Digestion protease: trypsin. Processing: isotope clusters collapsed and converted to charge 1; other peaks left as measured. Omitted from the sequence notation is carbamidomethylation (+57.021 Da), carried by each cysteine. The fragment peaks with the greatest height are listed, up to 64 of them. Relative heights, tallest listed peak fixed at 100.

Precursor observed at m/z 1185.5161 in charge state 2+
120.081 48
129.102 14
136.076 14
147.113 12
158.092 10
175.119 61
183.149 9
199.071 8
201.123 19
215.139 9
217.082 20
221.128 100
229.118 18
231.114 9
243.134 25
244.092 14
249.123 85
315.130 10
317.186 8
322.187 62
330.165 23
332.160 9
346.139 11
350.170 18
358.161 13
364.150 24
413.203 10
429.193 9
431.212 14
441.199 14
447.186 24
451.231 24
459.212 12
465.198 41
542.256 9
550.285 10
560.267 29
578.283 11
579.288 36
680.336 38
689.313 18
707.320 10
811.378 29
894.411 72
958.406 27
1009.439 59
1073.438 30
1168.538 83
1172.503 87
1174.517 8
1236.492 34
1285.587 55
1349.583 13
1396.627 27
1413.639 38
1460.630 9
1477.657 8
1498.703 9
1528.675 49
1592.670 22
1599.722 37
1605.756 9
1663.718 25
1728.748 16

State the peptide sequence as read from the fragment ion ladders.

Precursor at m/z 1185.5161 and 2+, hence neutral mass 2369.018 Da.

y-ion ladder, read starting at the C-terminus, from H2O plus a proton (19.018):
y1 175.119: +156.101 = R
y2 322.187: +147.068 = F
y3 451.231: +129.044 = E
y4 579.288: +128.057 = Q
y5 680.336: +101.048 = T
y6 811.378: +131.042 = M
y7 958.406: +147.028 = M(+15.99)
y8 1073.438: +115.032 = D
y9 1236.492: +163.054 = Y
y10 1349.583: +113.091 = L/I
y11 1477.657: +128.074 = Q
y12 1592.670: +115.013 = D
y13 1663.718: +71.048 = A
How far from the last y ion to MH+? 706.31 = residues left unassigned

b series read N-terminus first; origin at a proton (1.007):
b2 249.123: +248.116 = perhaps F + T (order unknown)
b3 350.170: +101.047 = T
b4 465.198: +115.028 = D
b5 578.283: +113.085 = L/I
b6 707.320: +129.037 = E

Combined: [248.116 Da]TDLEADQLYDM[Oxidation]MTQEFR. These steps give only the mass of each gap. Mass does not tell L from I, so L stands for either.

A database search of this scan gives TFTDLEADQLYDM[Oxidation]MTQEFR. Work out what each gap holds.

TF accounts for the 248.116 gap (calc. 248.116).
The whole peptide comes to 2369.019 Da, against 2369.018 measured.

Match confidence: 0.95
Identified fragments:
175.12	y1
322.19	y2
451.23	y3
579.29	y4
680.34	y5
811.38	y6
958.41	y7
1073.44	y8
1236.49	y9
1349.58	y10
1477.66	y11
1592.67	y12
1663.72	y13
249.12	b2
350.17	b3
465.20	b4
578.28	b5
707.32	b6
158.09	y1-17
894.41	y7-64
1009.44	y8-64
1172.50	y9-64
1285.59	y10-64
1413.64	y11-64
1460.63	y11-17
1528.68	y12-64
1728.75	y14-64
231.11	b2-18
332.16	b3-18
447.19	b4-18
560.27	b5-18
689.31	b6-18
221.13	a2
550.29	a5
199.07	TD-18 internal
201.12	DL-28 internal
215.14	LE-28 internal
217.08	TD internal
229.12	DL internal
243.13	LE internal
244.09	DQ internal
315.13	ADQ internal
330.17	TDL internal
346.14	FTD-18 internal
358.16	DLE internal
364.15	FTD internal
459.21	TDLE internal
120.08	imm F
136.08	imm Y